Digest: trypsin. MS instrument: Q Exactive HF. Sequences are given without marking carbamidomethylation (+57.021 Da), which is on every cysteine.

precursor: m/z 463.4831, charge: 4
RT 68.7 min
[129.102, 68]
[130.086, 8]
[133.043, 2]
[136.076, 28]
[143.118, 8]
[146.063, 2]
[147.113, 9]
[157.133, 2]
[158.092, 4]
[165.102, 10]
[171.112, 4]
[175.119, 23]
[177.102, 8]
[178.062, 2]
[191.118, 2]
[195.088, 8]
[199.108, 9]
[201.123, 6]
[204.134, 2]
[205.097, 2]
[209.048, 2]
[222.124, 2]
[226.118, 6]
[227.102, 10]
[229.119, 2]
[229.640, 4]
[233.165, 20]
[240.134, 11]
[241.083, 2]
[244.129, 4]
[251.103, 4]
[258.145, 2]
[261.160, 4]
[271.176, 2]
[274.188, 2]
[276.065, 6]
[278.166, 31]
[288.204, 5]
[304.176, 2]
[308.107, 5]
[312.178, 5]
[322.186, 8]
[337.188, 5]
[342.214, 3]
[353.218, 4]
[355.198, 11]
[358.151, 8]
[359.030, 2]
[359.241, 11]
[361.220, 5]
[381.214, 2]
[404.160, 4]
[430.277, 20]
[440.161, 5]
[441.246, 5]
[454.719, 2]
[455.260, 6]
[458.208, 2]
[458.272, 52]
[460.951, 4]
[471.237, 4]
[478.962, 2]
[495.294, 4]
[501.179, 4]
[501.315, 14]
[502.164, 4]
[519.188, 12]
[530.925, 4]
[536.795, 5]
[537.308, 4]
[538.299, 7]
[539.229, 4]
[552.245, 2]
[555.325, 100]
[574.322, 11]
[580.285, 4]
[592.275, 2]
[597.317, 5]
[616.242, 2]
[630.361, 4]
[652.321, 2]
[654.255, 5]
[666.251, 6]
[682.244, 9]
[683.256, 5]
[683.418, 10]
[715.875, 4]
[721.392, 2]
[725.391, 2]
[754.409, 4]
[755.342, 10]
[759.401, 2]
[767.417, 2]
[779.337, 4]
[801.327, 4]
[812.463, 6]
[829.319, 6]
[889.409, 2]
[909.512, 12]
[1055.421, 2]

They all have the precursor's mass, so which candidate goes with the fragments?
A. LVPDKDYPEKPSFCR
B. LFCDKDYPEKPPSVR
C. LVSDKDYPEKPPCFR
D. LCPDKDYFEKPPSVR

B fits best. Compare the matched b and y ions: 2 for A, 16 for B, 2 for C and 10 for D.

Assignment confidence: near certain, 99%
Explained peaks: 555.325 -> y5+, 458.272 -> y4+, 278.166 -> y5++, 136.076 -> immonium Y, 175.119 -> y1+, 233.165 -> a2+, 909.512 -> y8+, 519.188 -> CDKD internal, 355.198 -> PEK internal, 240.134 -> EK-H2O internal, 683.418 -> y6+, 227.102 -> PE internal, 199.108 -> PE-CO internal, 538.299 -> y5-NH3+, 812.463 -> y7+, 276.065 -> CD internal, 455.260 -> y8++, 361.220 -> y3+, 337.188 -> PEK-H2O internal, 536.795 -> y9++, 441.246 -> y4-NH3+, 308.107 -> FC internal, 158.092 -> y1-NH3+, 244.129 -> DK internal, 530.925 -> y13+++, 261.160 -> b2+, 779.337 -> b6+, 404.160 -> CDK internal, 229.640 -> y4++, 342.214 -> y6++, 258.145 -> EK internal, 133.043 -> immonium C(cam), 274.188 -> y2+, 381.214 -> PPSV internal